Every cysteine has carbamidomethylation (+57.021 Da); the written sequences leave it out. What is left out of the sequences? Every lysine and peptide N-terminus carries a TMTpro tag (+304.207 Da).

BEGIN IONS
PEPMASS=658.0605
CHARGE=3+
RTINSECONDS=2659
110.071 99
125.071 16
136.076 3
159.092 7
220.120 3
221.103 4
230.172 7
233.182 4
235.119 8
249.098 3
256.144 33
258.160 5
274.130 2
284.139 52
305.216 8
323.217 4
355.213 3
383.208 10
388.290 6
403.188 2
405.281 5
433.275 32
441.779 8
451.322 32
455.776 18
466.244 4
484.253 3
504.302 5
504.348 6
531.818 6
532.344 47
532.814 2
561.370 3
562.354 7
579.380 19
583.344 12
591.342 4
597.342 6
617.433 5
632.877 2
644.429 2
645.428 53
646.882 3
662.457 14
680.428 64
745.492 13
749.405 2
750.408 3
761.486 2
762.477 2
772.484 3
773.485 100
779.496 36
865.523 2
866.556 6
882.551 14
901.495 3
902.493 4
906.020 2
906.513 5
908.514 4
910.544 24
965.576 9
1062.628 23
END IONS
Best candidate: QVLQHPWVTQK 0.99
PTMs: only the fixed ones; Molecular formula: C79[13C]14H148N20[15N]4O22; Calculated monoisotopic mass: 1971.1551 Da; Mass error: +2.3 ppm; Protein: Ribosomal protein S6 kinase alpha-1 (RPS6KA1, Q15418); Position in protein: 668-678
Fragment ions:
imm. H	110.07
imm. W	159.09
internal-HP	235.12
internal-PW-CO	256.14
internal-PW	284.14
cleaved tag	305.22
internal-PWV	383.21
a1	405.28
b1	433.28
y1	451.32
b5++	455.78
internal-PWVT	484.25
b6++	504.30
a2	504.35
y6++	531.82
b2	532.34
y2-H2O	561.37
y2-NH3	562.35
y2	579.38
y7-H2O++	591.34
b7++	597.34
a3	617.43
b3	645.43
b8++	646.88
y3	680.43
a4	745.49
y4-H2O	761.49
y4-NH3	762.48
b4	773.49
y4	779.50
a5	882.55
b5	910.54
y5	965.58
y6	1062.63

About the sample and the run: Sample organism: Homo sapiens. Experimental condition: material: cells. For digestion, trypsin was used. Precursors were fragmented using HCD.